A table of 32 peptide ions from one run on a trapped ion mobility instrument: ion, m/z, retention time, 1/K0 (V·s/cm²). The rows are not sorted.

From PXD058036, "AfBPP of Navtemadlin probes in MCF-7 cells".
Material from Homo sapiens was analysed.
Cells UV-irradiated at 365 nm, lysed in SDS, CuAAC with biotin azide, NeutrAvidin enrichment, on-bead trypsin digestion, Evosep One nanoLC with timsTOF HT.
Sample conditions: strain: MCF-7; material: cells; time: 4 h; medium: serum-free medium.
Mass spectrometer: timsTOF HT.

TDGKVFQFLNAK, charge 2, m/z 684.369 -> 1/K0 0.951, RT 11.8 min
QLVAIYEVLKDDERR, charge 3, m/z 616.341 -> 1/K0 0.861, RT 14.5 min
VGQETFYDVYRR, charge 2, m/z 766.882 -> 1/K0 1.068, RT 9.2 min
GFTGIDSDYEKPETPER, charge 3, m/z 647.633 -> 1/K0 0.857, RT 8.4 min
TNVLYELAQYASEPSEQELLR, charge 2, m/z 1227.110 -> 1/K0 1.269, RT 20.5 min
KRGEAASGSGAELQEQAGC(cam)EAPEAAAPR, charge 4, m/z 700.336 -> 1/K0 0.883, RT 6.3 min
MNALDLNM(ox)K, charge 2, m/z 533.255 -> 1/K0 0.872, RT 7.7 min
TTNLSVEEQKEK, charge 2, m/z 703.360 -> 1/K0 0.994, RT 4.0 min
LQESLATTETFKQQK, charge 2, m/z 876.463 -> 1/K0 1.152, RT 7.5 min
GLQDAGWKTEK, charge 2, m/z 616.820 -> 1/K0 0.936, RT 6.0 min
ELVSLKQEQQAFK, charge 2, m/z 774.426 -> 1/K0 1.080, RT 9.4 min
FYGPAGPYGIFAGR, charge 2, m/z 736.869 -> 1/K0 0.979, RT 16.0 min
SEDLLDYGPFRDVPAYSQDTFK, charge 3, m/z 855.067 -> 1/K0 0.919, RT 18.0 min
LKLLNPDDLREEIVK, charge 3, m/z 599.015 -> 1/K0 0.882, RT 14.9 min
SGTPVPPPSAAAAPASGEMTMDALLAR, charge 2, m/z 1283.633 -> 1/K0 1.275, RT 16.8 min
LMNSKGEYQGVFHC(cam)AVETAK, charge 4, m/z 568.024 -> 1/K0 0.880, RT 9.4 min
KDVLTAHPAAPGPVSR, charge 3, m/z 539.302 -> 1/K0 0.886, RT 6.5 min
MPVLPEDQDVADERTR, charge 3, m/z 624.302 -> 1/K0 0.862, RT 9.1 min
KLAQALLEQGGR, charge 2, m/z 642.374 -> 1/K0 0.918, RT 7.7 min
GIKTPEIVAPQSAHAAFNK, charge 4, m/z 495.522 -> 1/K0 0.854, RT 9.2 min
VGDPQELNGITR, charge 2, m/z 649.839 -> 1/K0 0.933, RT 7.6 min
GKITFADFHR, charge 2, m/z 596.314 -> 1/K0 0.892, RT 7.8 min
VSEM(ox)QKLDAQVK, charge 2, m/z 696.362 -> 1/K0 0.985, RT 4.8 min
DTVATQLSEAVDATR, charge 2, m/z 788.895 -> 1/K0 1.007, RT 13.8 min
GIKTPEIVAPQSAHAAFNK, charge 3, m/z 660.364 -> 1/K0 0.968, RT 9.2 min
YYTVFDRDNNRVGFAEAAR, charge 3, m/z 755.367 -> 1/K0 0.930, RT 9.5 min
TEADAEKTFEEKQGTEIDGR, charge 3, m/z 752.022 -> 1/K0 0.933, RT 6.8 min
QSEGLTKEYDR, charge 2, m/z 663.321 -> 1/K0 0.944, RT 4.3 min
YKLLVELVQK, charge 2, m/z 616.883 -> 1/K0 0.926, RT 11.8 min
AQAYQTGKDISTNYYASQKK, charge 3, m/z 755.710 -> 1/K0 0.984, RT 6.3 min
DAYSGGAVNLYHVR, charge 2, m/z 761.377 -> 1/K0 1.102, RT 9.1 min
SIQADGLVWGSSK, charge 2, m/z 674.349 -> 1/K0 0.947, RT 11.7 min